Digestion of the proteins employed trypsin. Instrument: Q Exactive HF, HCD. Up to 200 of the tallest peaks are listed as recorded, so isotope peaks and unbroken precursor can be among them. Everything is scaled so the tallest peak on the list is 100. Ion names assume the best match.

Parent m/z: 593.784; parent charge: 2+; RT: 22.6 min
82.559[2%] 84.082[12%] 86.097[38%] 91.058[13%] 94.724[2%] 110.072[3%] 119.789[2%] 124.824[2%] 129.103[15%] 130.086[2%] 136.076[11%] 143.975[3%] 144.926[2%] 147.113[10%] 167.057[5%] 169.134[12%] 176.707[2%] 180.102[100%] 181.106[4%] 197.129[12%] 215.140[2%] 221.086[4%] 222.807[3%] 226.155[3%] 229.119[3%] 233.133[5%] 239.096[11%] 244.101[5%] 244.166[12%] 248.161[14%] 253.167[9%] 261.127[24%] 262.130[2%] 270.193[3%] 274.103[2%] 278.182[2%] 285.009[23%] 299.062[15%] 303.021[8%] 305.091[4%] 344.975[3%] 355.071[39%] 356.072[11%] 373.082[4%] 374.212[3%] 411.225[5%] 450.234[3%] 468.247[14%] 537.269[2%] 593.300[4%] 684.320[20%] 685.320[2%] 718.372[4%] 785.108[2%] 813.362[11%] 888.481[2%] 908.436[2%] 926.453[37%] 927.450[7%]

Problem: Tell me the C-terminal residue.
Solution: It is lysine (K).

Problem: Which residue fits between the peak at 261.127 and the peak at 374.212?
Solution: A residue mass of 113.084, that of leucine or isoleucine (L/I), matches the observed gap of 113.085.

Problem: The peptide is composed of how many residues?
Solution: It contains 10 residues.

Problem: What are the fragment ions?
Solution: y1 +K at 147.11 | y2 +T at 248.16 | y3 +Y at 411.23 | y4 +G at 468.25 | y6 +SE at 684.32 | y7 +E at 813.36 | y8 +L at 926.45 | b2 +LM[Oxidation] at 261.13 | b3 +L at 374.21 | y1-H2O at 129.10 | y1-NH3 at 130.09 | y4-H2O at 450.23 | y8-H2O at 908.44 | b2-CH4SO at 197.13 | a2 at 233.13 | int. SEG at 274.10 | imm(K-NH3) at 84.08 | imm(L/I) at 86.10 | imm(Y) at 136.08 | b2+i at 262.13 | y6+i at 685.32 | y8+i at 927.45

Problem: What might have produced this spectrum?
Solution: LM[Oxidation]LESEGYTK
Assignment confidence: probable

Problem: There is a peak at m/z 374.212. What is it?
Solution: The ion b3 accounts for m/z 374.212: the first 3 residues (LML), charge 1+.

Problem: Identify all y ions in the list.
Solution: y1, y2, y3, y4, y6, y7 and y8.

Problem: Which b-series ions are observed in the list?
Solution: b2 and b3.

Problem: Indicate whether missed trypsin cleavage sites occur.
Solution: The peptide contains none.